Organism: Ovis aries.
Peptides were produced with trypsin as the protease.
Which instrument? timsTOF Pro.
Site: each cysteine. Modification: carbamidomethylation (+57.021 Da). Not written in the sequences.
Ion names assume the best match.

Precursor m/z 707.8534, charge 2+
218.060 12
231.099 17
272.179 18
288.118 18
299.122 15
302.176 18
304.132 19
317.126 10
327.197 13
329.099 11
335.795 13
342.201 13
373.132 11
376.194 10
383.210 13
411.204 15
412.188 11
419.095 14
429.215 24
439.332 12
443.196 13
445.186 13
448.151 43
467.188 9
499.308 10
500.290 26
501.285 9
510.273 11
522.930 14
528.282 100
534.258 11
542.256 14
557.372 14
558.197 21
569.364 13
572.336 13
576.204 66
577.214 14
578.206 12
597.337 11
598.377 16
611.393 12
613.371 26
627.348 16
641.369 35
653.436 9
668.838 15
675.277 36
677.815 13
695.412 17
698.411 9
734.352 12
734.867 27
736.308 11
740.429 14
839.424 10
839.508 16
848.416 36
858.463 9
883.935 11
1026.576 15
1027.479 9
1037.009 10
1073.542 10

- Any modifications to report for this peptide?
  None.

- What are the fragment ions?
  231.099 = y2 +PD; 288.118 = y3 +G; 448.151 = y4 +C; 576.204 = y5 +Q; 675.277 = y6 +V; 342.201 = b3 +LVE; 528.282 = b4 +W; 641.369 = b5 +I; 740.429 = b6 +V; 839.508 = b7 +V; 558.197 = y5-H2O; 510.273 = b4-H2O; 500.290 = a4; 613.371 = a5; 411.204 = EWI-H2O internal; 429.215 = EWI internal; 445.186 = VQCG internal

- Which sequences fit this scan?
  LVEWIVVQCGPD
Conf.: 99%

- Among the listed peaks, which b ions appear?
  b3, b4, b5, b6 and b7.

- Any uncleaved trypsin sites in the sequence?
  None present.

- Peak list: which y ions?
  y2, y3, y4, y5 and y6.

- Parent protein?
  Transgelin (TAGLN, A0AC11AVZ6), residues 30 to 41; it is shared, with other genes numbering 1.